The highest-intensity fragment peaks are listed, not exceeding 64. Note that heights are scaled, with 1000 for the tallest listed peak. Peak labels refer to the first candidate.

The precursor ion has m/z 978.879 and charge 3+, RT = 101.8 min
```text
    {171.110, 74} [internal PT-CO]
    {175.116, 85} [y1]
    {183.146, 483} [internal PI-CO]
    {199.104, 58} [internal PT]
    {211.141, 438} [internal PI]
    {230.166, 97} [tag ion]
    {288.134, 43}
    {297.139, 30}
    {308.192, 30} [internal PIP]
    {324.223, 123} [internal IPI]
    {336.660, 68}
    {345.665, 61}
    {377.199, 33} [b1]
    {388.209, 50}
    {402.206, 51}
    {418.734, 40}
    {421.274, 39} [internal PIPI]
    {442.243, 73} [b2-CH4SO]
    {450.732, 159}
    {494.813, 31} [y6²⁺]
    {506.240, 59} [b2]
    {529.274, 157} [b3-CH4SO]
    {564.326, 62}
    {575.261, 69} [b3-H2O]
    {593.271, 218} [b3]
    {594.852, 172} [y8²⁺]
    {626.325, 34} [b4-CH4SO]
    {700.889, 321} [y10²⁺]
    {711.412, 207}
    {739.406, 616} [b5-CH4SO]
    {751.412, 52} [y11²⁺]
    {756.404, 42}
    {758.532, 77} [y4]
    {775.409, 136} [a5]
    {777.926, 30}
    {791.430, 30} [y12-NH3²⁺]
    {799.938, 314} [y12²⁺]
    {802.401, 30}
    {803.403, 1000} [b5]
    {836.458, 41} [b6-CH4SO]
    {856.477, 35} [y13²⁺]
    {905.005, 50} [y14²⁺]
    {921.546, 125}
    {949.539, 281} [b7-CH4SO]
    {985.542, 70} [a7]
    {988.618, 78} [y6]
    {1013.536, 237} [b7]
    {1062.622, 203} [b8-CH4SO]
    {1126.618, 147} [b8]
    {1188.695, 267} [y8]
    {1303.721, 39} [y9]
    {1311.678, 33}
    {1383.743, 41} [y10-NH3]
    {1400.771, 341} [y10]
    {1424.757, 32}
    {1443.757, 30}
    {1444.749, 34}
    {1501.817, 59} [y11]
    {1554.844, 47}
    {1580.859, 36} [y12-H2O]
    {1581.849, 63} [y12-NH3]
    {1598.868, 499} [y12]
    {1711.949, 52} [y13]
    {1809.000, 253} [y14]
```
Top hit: [TMT6plex]-M[Oxidation]ESPIPILPLPTPDAETEK[TMT6plex]LIR
Estimated confidence: 99%
Molecular formula: C127[13C]8H226N28[15N]2O39S
Calculated monoisotopic mass: 2933.6553 Da
Share of listed intensity explained: 87%
Backbone bonds with an ion: 15 of 21
Precursor neutral mass: 2933.615 Da
Order taken from the database: P4-I5, P6-I7, A15-E16, T17-E18, K19-I21

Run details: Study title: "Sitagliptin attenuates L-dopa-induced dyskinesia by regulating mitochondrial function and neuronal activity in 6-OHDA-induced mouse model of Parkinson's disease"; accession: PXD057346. Taxonomy: Mus musculus. The digesting enzyme was trypsin. MS/MS on Orbitrap Exploris 240, fragmentation by HCD.